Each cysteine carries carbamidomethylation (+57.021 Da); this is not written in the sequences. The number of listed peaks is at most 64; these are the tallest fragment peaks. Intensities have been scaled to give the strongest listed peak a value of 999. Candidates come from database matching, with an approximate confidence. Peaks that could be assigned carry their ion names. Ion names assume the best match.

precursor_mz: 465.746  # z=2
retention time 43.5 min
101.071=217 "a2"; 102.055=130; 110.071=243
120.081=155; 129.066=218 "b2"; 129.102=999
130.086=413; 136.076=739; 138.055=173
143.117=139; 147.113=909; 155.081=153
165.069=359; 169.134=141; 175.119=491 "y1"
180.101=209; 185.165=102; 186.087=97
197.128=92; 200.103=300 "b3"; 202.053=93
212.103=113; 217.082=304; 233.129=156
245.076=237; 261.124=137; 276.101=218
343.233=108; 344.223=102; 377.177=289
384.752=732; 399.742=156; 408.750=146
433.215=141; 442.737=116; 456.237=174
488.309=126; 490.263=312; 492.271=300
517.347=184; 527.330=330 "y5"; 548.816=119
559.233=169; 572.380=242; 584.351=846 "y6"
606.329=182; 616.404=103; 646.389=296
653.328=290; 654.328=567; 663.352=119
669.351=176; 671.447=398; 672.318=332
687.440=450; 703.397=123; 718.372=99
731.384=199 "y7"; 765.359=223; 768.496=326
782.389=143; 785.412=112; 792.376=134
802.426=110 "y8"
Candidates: {"GAAM[+15.9949]GPAALR": 0.99}
Modified residues: oxidation on M4
Theoretical neutral mass: 929.4753 Da
Bonds covered: 5 of 9
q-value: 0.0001
Observed mass: 929.477 Da
Stretches of unproven order: G1-A2, P6-L9

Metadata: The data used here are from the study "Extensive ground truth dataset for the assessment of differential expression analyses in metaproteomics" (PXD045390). FASP (pure cultures, matrix 1) or S-Trap (matrices 2, 3) lysis and tryptic digestion, C18 desalting; peptides mixed at defined ratios; 1 µg on 75 cm C18 nanoLC, 140 min gradient, Orbitrap Exploris 480 DDA top15. Proteins were subjected to digestion with trypsin. Fragmentation was carried out by HCD, with Orbitrap Exploris 480 as the instrument.